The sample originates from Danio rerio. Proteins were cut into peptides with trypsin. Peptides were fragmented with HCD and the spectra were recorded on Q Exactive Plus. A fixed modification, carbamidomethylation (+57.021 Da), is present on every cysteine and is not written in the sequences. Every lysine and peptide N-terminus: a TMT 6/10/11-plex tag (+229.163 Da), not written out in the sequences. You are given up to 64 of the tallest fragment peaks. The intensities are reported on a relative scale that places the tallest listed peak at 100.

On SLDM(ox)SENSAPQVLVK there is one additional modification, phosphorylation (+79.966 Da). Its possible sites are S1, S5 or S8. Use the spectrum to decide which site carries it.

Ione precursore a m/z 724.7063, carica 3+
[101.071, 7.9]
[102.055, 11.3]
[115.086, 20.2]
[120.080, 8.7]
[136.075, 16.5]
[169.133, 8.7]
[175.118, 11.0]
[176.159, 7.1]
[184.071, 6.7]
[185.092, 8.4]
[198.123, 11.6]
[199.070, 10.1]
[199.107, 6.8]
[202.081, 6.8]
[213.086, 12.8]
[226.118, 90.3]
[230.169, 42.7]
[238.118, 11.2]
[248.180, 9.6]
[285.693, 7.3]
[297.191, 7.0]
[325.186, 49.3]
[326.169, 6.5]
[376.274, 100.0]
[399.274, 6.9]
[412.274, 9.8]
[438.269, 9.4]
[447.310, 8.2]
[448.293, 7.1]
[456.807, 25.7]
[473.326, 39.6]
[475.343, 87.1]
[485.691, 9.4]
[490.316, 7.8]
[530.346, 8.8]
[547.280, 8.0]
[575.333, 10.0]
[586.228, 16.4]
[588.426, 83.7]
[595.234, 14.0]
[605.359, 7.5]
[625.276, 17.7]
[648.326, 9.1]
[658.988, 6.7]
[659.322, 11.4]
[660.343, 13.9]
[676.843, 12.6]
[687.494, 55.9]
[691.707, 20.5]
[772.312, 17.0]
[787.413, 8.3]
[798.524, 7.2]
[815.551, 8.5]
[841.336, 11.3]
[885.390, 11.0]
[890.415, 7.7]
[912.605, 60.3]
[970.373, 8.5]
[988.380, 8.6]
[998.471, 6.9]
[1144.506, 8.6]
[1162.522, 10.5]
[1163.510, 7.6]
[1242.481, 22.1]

The position is S1, as in S(ph)LDM(ox)SENSAPQVLVK. Localization to S1 is in line with b3+ at 625.276 and b4+ at 772.312; localization to S5 is not. What is seen for b3+ at 625.276, b4+ at 772.312 and b6+ at 988.380 fits S1 and does not fit S8.

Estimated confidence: near certain
Peak labels: y1+ at 376.274 | y2+ at 475.343 | y3+ at 588.426 | y4+ at 687.494 | y5+ at 815.551 | y6+ at 912.605 | y6++ at 456.807 | b3+ at 625.276 | b4+ at 772.312 | b6+ at 988.380 | y5-NH3+ at 798.524 | y6-NH3++ at 448.293 | b2-H3PO4+ at 412.274 | b5-H2O+ at 841.336 | b6-H3PO4+ at 890.415 | b6-H2O+ at 970.373 | b9-H3PO4+ at 1162.522 | b9-H2O+ at 1242.481 | internal NS-H2O at 184.071 | internal PQ-CO at 198.123 | internal NS at 202.081 | internal PQ at 226.118 | internal PQV at 325.186 | internal PQVL at 438.269 | Imm-Q at 101.071 | Imm-E at 102.055 | intact tag at 230.169